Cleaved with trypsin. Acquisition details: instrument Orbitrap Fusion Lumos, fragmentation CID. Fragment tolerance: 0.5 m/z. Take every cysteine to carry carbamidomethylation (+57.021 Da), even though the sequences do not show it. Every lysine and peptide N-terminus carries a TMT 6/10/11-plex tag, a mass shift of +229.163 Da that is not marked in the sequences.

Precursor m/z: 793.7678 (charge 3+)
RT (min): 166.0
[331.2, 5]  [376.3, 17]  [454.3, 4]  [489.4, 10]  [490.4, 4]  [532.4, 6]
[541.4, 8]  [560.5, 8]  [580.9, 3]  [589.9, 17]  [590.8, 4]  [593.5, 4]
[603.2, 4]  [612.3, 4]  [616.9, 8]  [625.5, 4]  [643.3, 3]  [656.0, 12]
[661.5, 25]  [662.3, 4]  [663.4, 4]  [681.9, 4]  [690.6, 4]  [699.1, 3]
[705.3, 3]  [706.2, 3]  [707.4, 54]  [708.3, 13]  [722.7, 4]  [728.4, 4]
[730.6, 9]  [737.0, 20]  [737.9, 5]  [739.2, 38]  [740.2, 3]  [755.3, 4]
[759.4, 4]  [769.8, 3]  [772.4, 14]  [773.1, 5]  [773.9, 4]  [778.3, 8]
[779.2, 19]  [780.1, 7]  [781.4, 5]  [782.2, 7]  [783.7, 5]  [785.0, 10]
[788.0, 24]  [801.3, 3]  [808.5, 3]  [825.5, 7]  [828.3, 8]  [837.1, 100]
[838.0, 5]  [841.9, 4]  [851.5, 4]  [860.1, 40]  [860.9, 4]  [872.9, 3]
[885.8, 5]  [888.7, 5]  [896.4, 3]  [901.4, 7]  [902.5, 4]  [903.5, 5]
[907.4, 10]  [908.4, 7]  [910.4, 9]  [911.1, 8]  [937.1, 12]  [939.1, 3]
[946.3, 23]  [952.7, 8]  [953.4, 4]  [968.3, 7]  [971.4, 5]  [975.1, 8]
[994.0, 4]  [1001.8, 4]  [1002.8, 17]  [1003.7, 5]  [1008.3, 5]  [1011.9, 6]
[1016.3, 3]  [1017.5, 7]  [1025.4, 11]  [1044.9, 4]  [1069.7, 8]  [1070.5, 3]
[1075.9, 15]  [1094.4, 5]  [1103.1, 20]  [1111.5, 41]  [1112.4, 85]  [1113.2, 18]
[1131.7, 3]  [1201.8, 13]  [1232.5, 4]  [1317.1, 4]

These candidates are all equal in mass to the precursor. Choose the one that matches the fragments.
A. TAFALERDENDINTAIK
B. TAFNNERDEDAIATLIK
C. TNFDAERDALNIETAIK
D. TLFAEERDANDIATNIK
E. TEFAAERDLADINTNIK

Answer: C
Matched b and y ions: 13 for A, 8 for B, 26 for C, 13 for D and 11 for E.

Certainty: confident
Fragment matches: 376.3: y1; 489.4: y2; 490.4: y2 isotope; 560.5: y3; 589.9: b8^2; 661.5: y4; 662.3: y4 isotope; 681.9: b10^2; 707.4: b4; 708.3: b4 isotope; 737.0: y11^2; 739.2: b11^2; 788.0: precursor-18^3; 837.1: y13^2; 860.1: b13^2; 903.5: y6; 907.4: b6; 910.4: b14^2; 937.1: b15-18^2; 946.3: b15^2; 1002.8: b16^2; 1025.4: y16^2; 1201.8: y9